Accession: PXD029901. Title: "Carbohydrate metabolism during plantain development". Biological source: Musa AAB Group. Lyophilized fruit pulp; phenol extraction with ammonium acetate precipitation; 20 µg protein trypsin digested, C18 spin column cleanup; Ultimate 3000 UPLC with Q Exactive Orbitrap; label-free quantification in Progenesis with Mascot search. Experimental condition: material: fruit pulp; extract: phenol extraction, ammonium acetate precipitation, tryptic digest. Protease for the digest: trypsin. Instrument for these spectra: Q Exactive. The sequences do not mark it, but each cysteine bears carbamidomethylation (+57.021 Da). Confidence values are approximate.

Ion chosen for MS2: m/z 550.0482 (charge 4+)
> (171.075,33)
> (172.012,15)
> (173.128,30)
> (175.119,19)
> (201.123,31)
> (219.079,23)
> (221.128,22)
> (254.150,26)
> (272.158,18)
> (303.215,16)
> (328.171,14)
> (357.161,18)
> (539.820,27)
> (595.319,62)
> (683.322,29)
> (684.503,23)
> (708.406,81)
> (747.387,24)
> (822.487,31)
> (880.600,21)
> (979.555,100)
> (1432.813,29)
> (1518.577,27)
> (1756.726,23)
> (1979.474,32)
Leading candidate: DMKPQTFASLVSALLYEKR (90%)
Precursor error: +1.1 ppm
Explained intensity: 62%
Backbone bonds with an ion: 6 of 18
Order taken from the database: D1-L10, S12-L14, Y16-E17
Fragment ions:
173.128,int(SL-CO)
175.119,y1
201.123,int(SL)
219.079,a2
254.150,int(ASL-H2O)
272.158,int(ASL)
303.215,y2
357.161,b3-H2O
539.820,y9++
595.319,y4
683.322,b6-H2O
708.406,y5
979.555,y8